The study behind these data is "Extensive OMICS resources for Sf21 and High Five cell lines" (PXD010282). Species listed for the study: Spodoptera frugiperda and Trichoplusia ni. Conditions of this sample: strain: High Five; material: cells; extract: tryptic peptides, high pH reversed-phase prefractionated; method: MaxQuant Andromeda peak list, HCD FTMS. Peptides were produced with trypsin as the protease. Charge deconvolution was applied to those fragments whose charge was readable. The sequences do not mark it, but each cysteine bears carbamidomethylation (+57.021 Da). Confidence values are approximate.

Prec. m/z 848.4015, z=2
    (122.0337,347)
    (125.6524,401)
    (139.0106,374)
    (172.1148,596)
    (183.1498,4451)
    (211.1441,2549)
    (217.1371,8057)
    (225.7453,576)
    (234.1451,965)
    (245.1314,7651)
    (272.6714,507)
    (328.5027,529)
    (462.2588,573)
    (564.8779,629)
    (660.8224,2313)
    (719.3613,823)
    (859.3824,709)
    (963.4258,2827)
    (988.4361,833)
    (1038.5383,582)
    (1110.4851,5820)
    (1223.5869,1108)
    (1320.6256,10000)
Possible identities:
* MLMPIFDEAADEVSK (very strong, 99%)
Theoretical neutral mass: 1694.7895 Da | Mass error: -0.6 ppm | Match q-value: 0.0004 | From protein: Endoplasmic reticulum resident protein 44 isoform X2 (LOC113504396, A0A7E5WP10) | Location: 163-177 | Measured neutral mass: 1694.788 Da | Stretches of unproven order: M1-L2, D7-E8, A9-D11, E12-V13, S14-K15
Annotated peaks:
- 234.1451: y2
- 462.2588: y4
- 719.3613: y7
- 963.4258: y9
- 1110.4851: y10
- 1223.5869: y11
- 1320.6256: y12
- 660.8224: y12²⁺
- 245.1314: b2
- 217.1371: a2
- 183.1498: int(PI-CO)
- 211.1441: int(PI)